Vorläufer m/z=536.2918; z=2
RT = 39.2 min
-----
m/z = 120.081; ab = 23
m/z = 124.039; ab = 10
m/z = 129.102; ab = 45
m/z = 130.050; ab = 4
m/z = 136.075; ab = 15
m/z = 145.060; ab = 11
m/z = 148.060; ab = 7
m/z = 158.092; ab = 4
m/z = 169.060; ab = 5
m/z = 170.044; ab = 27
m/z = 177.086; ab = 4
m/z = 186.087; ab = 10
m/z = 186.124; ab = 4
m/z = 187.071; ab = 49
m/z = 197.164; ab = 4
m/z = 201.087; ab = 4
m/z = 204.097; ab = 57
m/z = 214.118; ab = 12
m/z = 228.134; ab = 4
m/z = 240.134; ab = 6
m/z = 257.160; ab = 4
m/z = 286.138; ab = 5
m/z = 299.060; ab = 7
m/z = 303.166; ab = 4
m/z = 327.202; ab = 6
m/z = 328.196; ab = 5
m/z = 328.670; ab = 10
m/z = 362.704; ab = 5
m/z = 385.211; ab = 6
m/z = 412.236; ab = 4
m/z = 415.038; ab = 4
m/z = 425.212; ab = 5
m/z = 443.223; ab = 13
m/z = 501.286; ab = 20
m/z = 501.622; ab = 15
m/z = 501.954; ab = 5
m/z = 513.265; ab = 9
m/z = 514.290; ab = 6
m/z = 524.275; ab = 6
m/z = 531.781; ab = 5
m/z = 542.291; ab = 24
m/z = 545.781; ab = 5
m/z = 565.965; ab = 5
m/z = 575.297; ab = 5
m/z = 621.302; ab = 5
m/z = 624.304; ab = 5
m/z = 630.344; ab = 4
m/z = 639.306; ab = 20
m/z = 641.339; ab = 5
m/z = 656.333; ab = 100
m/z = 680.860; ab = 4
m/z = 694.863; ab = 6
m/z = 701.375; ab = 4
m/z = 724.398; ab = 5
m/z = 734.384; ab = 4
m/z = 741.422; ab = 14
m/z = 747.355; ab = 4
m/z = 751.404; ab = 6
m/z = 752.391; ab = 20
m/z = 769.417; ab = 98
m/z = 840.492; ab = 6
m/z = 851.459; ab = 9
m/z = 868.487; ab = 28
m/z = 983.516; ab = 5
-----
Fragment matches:
* 204.097 = y2 +NA
* 303.166 = y3 +V
* 257.160 = b2 +KQ
* 328.196 = b3 +A
* 443.223 = b4 +D
* 542.291 = b5 +V
* 656.333 = b6 +N
* 328.670 = b6^2
* 769.417 = b7 +L
* 385.211 = b7^2
* 868.487 = b8 +V
* 186.087 = y2-18
* 187.071 = y2-17
* 286.138 = y3-17
* 513.265 = y5-17
* 240.134 = b2-17
* 425.212 = b4-18
* 524.275 = b5-18
* 639.306 = b6-17
* 751.404 = b7-18
* 752.391 = b7-17
* 851.459 = b8-17
* 741.422 = a7
* 840.492 = a8
* 186.124 = int VN-28
* 214.118 = int VN
* 228.134 = int NL
* 327.202 = int VNL
Top hit: KQADVNLVNA (99%)
Modified residues: none; Precursor mass error: -2.8 ppm; Bonds covered: 7 of 9; From protein: D-3-phosphoglycerate dehydrogenase (PHGDH, O43175); Protein's organism: Homo sapiens; Measured neutral mass: 1070.569 Da; Order taken from the database: K1-Q2, N9-A10

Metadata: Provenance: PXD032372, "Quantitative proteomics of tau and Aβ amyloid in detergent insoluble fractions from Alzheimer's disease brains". Material from Homo sapiens was analysed. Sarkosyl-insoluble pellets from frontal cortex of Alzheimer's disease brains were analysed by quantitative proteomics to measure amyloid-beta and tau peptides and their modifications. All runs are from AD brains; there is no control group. Peptides were produced with Lys-N as the protease. Acquired on Orbitrap Eclipse with HCD.